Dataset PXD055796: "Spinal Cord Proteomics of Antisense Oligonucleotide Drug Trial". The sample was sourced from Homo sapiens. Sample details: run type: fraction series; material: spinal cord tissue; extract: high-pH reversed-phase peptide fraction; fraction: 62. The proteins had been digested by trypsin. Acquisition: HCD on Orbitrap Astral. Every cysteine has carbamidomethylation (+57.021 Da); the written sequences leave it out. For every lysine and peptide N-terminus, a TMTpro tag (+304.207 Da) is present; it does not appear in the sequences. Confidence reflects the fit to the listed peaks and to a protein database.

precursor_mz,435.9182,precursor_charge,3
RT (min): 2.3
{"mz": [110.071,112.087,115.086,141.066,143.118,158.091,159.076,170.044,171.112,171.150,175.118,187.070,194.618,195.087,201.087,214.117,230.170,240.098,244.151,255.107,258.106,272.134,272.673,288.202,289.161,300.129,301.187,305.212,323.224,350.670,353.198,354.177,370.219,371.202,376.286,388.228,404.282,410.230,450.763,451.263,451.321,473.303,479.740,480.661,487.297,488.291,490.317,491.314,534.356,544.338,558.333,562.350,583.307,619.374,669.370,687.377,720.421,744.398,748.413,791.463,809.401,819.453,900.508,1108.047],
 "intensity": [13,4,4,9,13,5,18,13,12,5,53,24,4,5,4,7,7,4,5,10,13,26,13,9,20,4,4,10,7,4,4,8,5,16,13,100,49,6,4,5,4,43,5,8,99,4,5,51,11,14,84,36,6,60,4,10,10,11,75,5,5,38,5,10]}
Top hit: VSAGEAVVNR 0.99
Precursor mass error: -3.5 ppm; Matched intensity: 85%; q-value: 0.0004; Protein: Proteasome subunit beta type-9 (PSMB9, P28065); Species: Homo sapiens; Observed mass: 1304.733 Da
Fragment assignments: y3+ = 388.228 | y4+ = 487.297 | y5+ = 558.333 | b5+ = 748.413 | b4+ = 619.374 | y1+ = 175.118 | b2+ = 491.314 | b1+ = 404.282 | b2-H2O+ = 473.303 | b6+ = 819.453 | b3+ = 562.350 | y2-NH3+ = 272.134 | GE internal = 187.070 | y2+ = 289.161 | SA internal = 159.076 | y3-NH3+ = 371.202 | b3-H2O+ = 544.338 | AGE internal = 258.106 | AV-CO internal = 143.118 | a1+ = 376.286 | AV internal = 171.112 | y7+ = 744.398 | a3+ = 534.356 | cleaved tag = 305.212 | y6+ = 687.377 | a5+ = 720.421 | SA-H2O internal = 141.066 | VN internal = 214.117 | y3-H2O+ = 370.219 | y1-NH3+ = 158.091 | y4++ = 244.151 | b7-H2O+ = 900.508 | R-NH3 immonium = 112.087 | AGE-H2O internal = 240.098 | y6-H2O+ = 669.370 | y3++ = 194.618 | EA internal = 201.087